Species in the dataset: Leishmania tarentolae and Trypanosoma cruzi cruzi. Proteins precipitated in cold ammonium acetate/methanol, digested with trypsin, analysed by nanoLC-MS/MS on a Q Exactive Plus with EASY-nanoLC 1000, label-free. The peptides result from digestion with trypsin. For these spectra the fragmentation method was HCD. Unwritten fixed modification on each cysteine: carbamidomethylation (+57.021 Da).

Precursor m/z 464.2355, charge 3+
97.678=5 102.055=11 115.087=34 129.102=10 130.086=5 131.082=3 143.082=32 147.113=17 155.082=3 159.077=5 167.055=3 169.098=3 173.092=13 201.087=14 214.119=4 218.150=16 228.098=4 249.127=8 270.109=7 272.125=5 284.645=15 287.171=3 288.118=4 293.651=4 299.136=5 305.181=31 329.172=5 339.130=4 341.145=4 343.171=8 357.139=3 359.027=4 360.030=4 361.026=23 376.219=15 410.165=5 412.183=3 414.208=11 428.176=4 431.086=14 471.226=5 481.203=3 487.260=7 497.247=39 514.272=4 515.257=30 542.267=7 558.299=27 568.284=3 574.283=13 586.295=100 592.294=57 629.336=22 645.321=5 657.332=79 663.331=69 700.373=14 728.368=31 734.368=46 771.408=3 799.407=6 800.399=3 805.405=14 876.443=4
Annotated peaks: b6 (586.295), b7 (657.332), y7 (663.331), y6 (592.294), y8 (734.368), b5-H2O (497.247), int AA-CO (115.087), int AA (143.082), b8 (728.368), y3 (305.181), b5 (515.257), a6 (558.299), a7 (629.336), y1 (147.113), y2 (218.150), y4 (376.219), b6-H2O++ (284.645), int EA (201.087), a8 (700.373), y9 (805.405), y6-H2O (574.283), int AT (173.092), b4 (414.208), E immonium (102.055), y1-H2O (129.102), b3 (343.171), b5-H2O++ (249.127), int AES-H2O (270.109), a5 (487.260), b9 (799.407), y1-NH3 (130.086), y7-H2O (645.321), int SA (159.077), int AAE (272.125), b7++ (329.172), int AES (288.118), int AAA (214.119), b6++ (293.651), y10 (876.443), int SA-CO (131.082), b6-H2O (568.284), y3-H2O (287.171), int AT-H2O (155.082), a9 (771.408)
What it could be:
1. RGEATAAAAESASAK: 99%
Modifications: none
Precursor error: -0.1 ppm
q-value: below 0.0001
Protein: Uncharacterized protein (LtaPh_0100600, A0A640K7S3)
Position in protein: 205-219
Organism: Leishmania tarentolae
Order taken from the database: R1-E3, E10-S11